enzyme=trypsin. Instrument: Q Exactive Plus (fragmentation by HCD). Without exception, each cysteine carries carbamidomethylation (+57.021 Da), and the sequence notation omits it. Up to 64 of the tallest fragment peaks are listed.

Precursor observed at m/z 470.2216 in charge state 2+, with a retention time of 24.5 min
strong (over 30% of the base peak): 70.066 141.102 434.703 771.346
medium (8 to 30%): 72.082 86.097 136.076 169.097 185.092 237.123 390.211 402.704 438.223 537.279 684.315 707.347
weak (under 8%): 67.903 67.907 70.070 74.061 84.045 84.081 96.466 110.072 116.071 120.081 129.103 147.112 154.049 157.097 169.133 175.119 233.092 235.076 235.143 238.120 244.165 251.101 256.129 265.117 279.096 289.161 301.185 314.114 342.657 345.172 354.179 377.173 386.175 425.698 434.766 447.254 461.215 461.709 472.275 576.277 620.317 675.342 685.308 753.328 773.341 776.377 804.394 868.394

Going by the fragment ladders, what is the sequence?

The precursor ion (m/z 470.2216, charge 2+) has a neutral mass of 938.429 Da.

y ions, from the C-terminus, starting at water plus a proton (19.018):
y1 175.119: +156.101 = R
y2 289.161: +114.042 = N
y3 390.211: +101.050 = T
y4 537.279: +147.068 = F
y5 684.315: +147.036 = M(+15.99)
y6 771.346: +87.031 = S
y7 868.394: +97.048 = P
Last y ion to MH+: 71.04 = A

Beginning at a proton (1.007), read the b ions from the N-terminus:
b2 169.097: +168.090 = possibly A + P (order not shown)
b3 256.129: +87.032 = S

The sequence assigned to this spectrum is APSM[+15.9949]FTNR, and its computed mass is 938.428 Da.

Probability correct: 0.99
Marked peaks:
Imm-P: 70.066
Imm-T: 74.061
Imm-F: 120.081
a2: 141.102
PS-CO internal: 157.097
b2: 169.097
y1: 175.119
PS internal: 185.092
SM[+15.9949] internal: 235.076
b3-H2O: 238.120
b3: 256.129
y2: 289.161
y5 2+: 342.657
y6-CH4SO 2+: 354.179
y6-H2O 2+: 377.173
y6 2+: 386.175
y3: 390.211
y7-CH4SO 2+: 402.704
y7-H2O 2+: 425.698
y7 2+: 434.703
prec-CH4SO 2+: 438.223
prec-H2O 2+: 461.215
prec-NH3 2+: 461.709
y4: 537.279
y5-CH4SO: 620.317
y5: 684.315
y6-CH4SO: 707.347
y6-H2O: 753.328
y6: 771.346
y7: 868.394